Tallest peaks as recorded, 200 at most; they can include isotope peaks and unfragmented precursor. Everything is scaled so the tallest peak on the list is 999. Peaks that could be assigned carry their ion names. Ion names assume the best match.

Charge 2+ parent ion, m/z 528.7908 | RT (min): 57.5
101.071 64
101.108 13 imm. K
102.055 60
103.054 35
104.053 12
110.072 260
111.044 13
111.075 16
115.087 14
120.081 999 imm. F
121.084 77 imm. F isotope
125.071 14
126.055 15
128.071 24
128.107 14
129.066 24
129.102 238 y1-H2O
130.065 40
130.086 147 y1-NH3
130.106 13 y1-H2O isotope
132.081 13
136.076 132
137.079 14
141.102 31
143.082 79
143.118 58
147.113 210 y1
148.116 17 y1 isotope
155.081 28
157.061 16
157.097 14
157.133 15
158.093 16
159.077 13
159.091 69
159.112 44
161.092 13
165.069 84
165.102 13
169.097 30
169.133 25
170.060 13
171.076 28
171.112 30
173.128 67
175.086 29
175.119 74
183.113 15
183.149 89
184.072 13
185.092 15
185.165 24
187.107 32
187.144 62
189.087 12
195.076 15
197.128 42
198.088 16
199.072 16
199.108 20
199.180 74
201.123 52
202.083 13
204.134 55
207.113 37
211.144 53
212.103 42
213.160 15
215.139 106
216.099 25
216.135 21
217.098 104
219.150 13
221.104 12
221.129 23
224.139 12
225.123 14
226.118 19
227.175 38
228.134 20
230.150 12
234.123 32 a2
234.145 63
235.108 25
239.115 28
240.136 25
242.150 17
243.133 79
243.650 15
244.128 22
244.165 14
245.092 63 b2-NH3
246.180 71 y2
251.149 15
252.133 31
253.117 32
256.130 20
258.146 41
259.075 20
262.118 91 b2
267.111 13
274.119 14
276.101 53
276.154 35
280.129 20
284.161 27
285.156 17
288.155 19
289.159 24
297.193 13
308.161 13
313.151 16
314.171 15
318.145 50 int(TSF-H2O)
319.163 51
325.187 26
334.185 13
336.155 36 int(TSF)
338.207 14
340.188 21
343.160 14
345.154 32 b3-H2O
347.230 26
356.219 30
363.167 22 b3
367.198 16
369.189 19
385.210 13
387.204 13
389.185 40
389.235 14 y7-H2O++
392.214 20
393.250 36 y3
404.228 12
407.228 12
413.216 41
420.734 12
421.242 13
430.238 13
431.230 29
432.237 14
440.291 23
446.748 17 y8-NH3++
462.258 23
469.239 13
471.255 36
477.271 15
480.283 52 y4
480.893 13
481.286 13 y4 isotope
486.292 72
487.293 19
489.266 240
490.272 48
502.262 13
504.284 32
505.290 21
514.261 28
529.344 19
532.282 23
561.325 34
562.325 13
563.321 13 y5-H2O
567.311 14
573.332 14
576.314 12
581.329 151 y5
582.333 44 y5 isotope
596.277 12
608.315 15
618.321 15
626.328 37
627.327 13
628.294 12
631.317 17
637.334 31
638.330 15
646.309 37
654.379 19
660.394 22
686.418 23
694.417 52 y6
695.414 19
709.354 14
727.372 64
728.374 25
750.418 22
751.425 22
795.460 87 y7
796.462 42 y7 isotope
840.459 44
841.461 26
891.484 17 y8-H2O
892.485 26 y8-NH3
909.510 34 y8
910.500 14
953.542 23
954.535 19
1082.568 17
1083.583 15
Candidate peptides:
1) FNTITSFVK: 99%
Modifications: none | Molecular formula: C50H77N11O14 | Protein match: RNA helicase (Dmel\CG7878, Q7K4L8) | Position in protein: 516-524 | Species: Drosophila melanogaster | Precursor neutral mass: 1055.567 Da

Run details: The sample was taken from Drosophila melanogaster. Protease for the digest: trypsin. Which instrument and fragmentation? Q Exactive and HCD.